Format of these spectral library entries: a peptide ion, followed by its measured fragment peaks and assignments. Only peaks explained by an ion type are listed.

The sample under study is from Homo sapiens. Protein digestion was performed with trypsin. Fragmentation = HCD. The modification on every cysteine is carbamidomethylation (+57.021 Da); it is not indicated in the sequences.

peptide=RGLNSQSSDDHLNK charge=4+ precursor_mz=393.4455
110.072 = 54 [imm H]
112.087 = 8 [imm R-NH3]
129.103 = 66 [y1-H2O]
130.087 = 25 [y1-NH3]
147.077 = 23 [int. SS-CO]
147.113 = 33 [y1]
157.061 = 26 [int. SS-H2O]
175.072 = 17 [int. SS]
185.057 = 4 [int. SD-H2O]
186.136 = 4 [a2]
197.106 = 8 [b2-NH3]
198.088 = 5 [int. SQ-H2O]
203.067 = 5 [int. SD]
214.131 = 49 [b2]
216.098 = 11 [int. SQ]
225.098 = 5 [int. DH-CO]
244.130 = 9 [y2-NH3]
251.151 = 9 [int. HL]
253.093 = 16 [int. DH]
261.156 = 33 [y2]
299.220 = 59 [a3]
327.214 = 91 [b3]
366.178 = 7 [int. DHL]
368.121 = 14 [int. DDH]
374.241 = 18 [y3]
413.263 = 16 [a4]
424.232 = 10 [b4-NH3]
441.258 = 100 [b4]
455.153 = 7 [int. SDDH]
481.201 = 10 [int. DDHL]
500.295 = 13 [a5]
510.279 = 16 [b5-H2O]
511.294 = 13 [y4]
528.290 = 39 [b5]
626.323 = 13 [y5]
724.329 = 5 [y6-NH3]
741.352 = 21 [y6]
828.384 = 10 [y7]
915.420 = 5 [y8]
ID confidence: 0.99

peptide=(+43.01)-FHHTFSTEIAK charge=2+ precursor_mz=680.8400
110.072 = 100 [imm H]
120.081 = 57 [imm F]
129.103 = 59 [y1-H2O]
130.087 = 30 [y1-NH3]
147.113 = 59 [y1]
200.140 = 10 [y2-H2O]
201.124 = 9 [y2-NH3]
218.150 = 57 [y2]
328.141 = 76 [b2]
331.234 = 11 [y3]
437.209 = 9 [a3]
465.201 = 8 [b3]
561.326 = 7 [y5]
566.241 = 6 [b4]
648.360 = 10 [y6]
795.429 = 21 [y7]
896.467 = 42 [y8]
1012.431 = 11 [b8-H2O]
1015.526 = 23 [y9-H2O]
1030.442 = 27 [b8]
1033.539 = 54 [y9]
ID confidence: 0.99

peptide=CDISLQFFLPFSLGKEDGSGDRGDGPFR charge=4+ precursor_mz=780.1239
101.071 = 16 [imm Q]
102.056 = 4 [imm E]
120.081 = 91 [imm F]
133.043 = 16 [a1]
158.092 = 3 [y1-NH3]
173.129 = 22 [int. IS-CO]
175.119 = 22 [y1]
183.113 = 4 [int. IS-H2O]
186.124 = 7 [int. GK]
201.123 = 22 [int. IS]
217.134 = 18 [int. PF-CO]
229.118 = 4 [int. DI]
233.165 = 6 [int. FL-CO]
235.107 = 5 [int. FS]
242.150 = 14 [int. LQ]
245.129 = 10 [int. PF]
248.070 = 12 [a2]
248.139 = 9 [int. QF-CO]
258.055 = 4 [b2-H2O]
261.158 = 4 [int. FL]
267.149 = 18 [int. FF-CO]
276.065 = 77 [b2]
276.132 = 12 [int. QF]
295.144 = 12 [int. FF]
311.172 = 4 [int. SLQ-H2O]
314.150 = 8 [int. PFS-H2O]
329.183 = 11 [int. SLQ]
332.160 = 12 [int. PFS]
361.153 = 12 [a3]
389.149 = 25 [b3]
389.220 = 5 [int. LQF]
402.710 = 5 [y7(2+)]
423.202 = 14 [int. QFF]
458.170 = 17 [b4-H2O]
459.235 = 7 [y4-NH3]
476.185 = 7 [b4]
476.261 = 100 [y4]
560.760 = 22 [y11(2+)]
618.271 = 4 [y12(2+)]
648.308 = 9 [y6]
665.316 = 13 [y19(3+)]
682.794 = 4 [y13(2+)]
717.323 = 4 [b6]
746.839 = 5 [y14(2+)]
775.349 = 16 [y15(2+)]
787.390 = 4 [y7-NH3]
804.413 = 7 [y7]
831.895 = 7 [y16(2+)]
864.383 = 4 [b7]
866.903 = 3 [y17-NH3(2+)]
875.414 = 19 [y17(2+)]
948.946 = 9 [y18(2+)]
988.472 = 7 [y19-H2O(2+)]
988.962 = 11 [y19-NH3(2+)]
997.472 = 55 [y19(2+)]
1054.015 = 9 [y20(2+)]
1102.497 = 4 [y11-H2O]
1120.515 = 9 [y11]
1127.548 = 7 [y21(2+)]
1201.091 = 4 [y22(2+)]
ID confidence: 0.99

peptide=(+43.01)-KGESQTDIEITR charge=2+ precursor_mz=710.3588
158.092 = 7 [y1-NH3]
175.119 = 69 [y1]
259.140 = 12 [y2-NH3]
276.166 = 35 [y2]
341.145 = 42 [b3-NH3]
358.170 = 8 [b3]
389.250 = 41 [y3]
445.206 = 8 [b4]
518.296 = 47 [y4]
631.380 = 65 [y5]
701.844 = 12 [p-NH3(2+)]
746.409 = 54 [y6]
772.321 = 9 [b7-NH3]
847.455 = 100 [y7]
975.513 = 50 [y8]
1062.547 = 86 [y9]
1191.579 = 11 [y10]
1192.591 = 12 [y10 isotope]
1248.614 = 94 [y11]
ID confidence: 0.99